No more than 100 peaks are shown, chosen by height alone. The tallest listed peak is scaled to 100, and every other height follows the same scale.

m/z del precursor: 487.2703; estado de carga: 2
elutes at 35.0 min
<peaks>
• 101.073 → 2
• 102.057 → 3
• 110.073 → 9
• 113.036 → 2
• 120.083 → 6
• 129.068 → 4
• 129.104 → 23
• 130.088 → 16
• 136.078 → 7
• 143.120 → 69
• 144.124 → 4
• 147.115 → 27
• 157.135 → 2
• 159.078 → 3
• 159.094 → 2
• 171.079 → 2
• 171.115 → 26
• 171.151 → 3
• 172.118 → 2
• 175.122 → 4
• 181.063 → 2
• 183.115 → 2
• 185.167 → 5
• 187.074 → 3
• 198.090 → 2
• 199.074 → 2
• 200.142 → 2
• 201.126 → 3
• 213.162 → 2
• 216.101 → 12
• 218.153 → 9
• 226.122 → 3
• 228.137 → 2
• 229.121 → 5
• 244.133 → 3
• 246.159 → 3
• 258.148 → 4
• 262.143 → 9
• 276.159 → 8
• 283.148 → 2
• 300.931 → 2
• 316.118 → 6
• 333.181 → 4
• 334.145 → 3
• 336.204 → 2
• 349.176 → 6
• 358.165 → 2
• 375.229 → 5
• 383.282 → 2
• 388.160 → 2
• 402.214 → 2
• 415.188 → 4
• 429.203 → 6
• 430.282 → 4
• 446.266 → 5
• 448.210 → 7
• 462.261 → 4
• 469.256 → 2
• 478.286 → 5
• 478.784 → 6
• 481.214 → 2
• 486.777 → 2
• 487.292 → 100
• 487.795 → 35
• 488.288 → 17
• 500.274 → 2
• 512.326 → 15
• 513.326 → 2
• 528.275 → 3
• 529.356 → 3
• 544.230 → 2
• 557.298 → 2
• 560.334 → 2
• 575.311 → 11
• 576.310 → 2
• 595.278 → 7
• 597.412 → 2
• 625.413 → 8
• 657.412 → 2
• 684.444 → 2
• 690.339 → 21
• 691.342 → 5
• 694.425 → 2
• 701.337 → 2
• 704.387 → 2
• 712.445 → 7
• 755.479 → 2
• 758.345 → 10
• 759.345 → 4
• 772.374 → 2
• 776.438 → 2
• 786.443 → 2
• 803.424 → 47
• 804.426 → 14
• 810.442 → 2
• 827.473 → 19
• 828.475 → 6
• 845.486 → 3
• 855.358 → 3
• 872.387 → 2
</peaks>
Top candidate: AVLDEAVEK
Conf.: firm, 99%
Alternative assignments: none in contention
Molecular formula: C42H72N10O16
Calculated monoisotopic mass: 972.5128 Da
Precursor mass error: +13.6 ppm
Bonds covered: 7 of 8
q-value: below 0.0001
Residues whose order the peaks leave open: A1-V2
Assignments: y1 = 147.12; y2 = 276.16; y3 = 375.23; y4 = 446.27; y5 = 575.31; y6 = 690.34; y7 = 803.42; y7++ = 402.21; b2 = 171.12; b5 = 528.28; y1-H2O = 129.10; y1-NH3 = 130.09; y2-H2O = 258.15; y5-H2O = 557.30; a2 = 143.12; a5 = 500.27; VL-CO internal = 185.17; LD-CO internal = 201.13; VL internal = 213.16; LD internal = 229.12; DEA internal = 316.12; LDE internal = 358.17; DEAV internal = 415.19; LDEA internal = 429.20; immonium E = 102.06; a2 M+1 = 144.12; b2 M+1 = 172.12; y5 M+1 = 576.31; y6 M+1 = 691.34; y7 M+1 = 804.43
Probable co-eluting peptide: RILELSDK (2+, m/z 487.29): y2 = 262.14; y3 = 349.18; b3 = 383.28; y4 = 462.26; b4 = 512.33; b5 = 625.41; y6 = 704.39; b6 = 712.45; b7 = 827.47

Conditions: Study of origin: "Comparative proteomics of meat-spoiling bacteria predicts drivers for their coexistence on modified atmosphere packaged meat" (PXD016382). The protease here was trypsin. MS2 spectra: HCD, acquired on Q Exactive HF-X.